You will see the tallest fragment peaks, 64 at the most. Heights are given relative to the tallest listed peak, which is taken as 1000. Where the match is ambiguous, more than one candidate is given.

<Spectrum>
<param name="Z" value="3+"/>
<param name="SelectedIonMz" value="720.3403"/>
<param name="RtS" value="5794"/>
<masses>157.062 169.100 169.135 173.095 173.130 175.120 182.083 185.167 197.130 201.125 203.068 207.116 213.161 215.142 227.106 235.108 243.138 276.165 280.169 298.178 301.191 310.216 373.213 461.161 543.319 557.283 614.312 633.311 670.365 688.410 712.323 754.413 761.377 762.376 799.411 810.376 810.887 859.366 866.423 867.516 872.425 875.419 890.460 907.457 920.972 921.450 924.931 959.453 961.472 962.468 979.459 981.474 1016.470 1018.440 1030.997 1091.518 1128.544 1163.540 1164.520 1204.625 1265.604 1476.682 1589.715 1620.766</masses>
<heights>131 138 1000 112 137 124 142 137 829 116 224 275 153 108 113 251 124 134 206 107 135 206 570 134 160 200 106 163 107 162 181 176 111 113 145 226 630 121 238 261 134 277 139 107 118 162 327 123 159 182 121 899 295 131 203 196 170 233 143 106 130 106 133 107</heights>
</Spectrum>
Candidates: {"APVTMDSFFFGC(cam)ELSGHTR": "good"}
Modifications: carbamidomethylation on C12
Theoretical neutral mass: 2157.9612 Da
Precursor error: +17.5 ppm
Intensity explained: 13%
Source protein: Nucleoplasmin-3 (NPM3, O75607)
Protein positions: 30-48
Protein's organism: Homo sapiens
Observed mass: 2157.999 Da
Termini: one end was not made by the enzyme
Order not shown by the fragments: A1-P2, V3-F9, S15-G16
Labelled peaks: 175.120 (y1), 276.165 (y2), 207.116 (y3++), 557.283 (y5), 670.365 (y6), 799.411 (y7), 959.453 (y8), 1016.470 (y9), 1163.540 (y10), 169.100 (b2)

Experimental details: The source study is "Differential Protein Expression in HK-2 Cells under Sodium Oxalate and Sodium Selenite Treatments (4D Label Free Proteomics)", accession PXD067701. The sample comes from Homo sapiens. Conditions of this sample: strain: HK-2; material: cells. The protease here was trypsin. The measurements used Q Exactive as the mass spectrometer and HCD for fragmentation.